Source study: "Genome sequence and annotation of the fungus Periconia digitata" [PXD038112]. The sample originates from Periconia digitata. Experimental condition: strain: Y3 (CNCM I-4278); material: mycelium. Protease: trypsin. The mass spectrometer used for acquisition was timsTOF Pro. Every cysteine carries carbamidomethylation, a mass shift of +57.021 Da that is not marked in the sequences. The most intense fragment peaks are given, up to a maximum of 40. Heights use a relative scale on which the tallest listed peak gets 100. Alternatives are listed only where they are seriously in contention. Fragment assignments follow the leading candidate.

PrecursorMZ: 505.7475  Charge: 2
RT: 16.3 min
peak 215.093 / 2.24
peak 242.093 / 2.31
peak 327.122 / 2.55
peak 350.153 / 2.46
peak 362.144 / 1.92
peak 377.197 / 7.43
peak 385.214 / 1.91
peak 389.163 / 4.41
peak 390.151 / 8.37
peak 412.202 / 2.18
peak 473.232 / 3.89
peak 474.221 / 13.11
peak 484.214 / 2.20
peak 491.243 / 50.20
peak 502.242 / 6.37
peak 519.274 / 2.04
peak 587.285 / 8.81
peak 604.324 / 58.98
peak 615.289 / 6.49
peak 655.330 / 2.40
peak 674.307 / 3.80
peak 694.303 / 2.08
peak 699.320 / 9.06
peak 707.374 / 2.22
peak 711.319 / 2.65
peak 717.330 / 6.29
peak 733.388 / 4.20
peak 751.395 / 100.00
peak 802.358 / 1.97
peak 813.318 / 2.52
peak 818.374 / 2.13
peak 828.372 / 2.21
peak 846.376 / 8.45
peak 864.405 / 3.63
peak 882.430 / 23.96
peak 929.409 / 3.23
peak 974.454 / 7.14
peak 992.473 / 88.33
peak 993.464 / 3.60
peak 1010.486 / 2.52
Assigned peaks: y3+ at 377.197, y4+ at 491.243, y5+ at 604.324, y6+ at 751.395, y7+ at 882.430, y4-H2O+ at 473.232, y4-NH3+ at 474.221, y6-H2O+ at 733.388, b2-H2O+ at 242.093, b3-H2O+ at 389.163, b3-NH3+ at 390.151, b4-H2O+ at 502.242, b6-H2O+ at 717.330, b7-H2O+ at 846.376, precursor+ at 1010.486
Hits:
#1 QMFINTEK 0.99
Mods: none
Elemental formula: C44H71N11O14S
Theoretical neutral mass: 1009.4903 Da
Precursor mass error: -9.7 ppm
Bond coverage: 5 of 7
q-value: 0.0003
Protein match: CRAL-TRIO domain-containing protein (PDIGIT_LOCUS12139, A0A9W4UQL7)
Protein's organism: Periconia digitata
Observed mass: 1009.480 Da
Residues the ladder does not order: T6-K8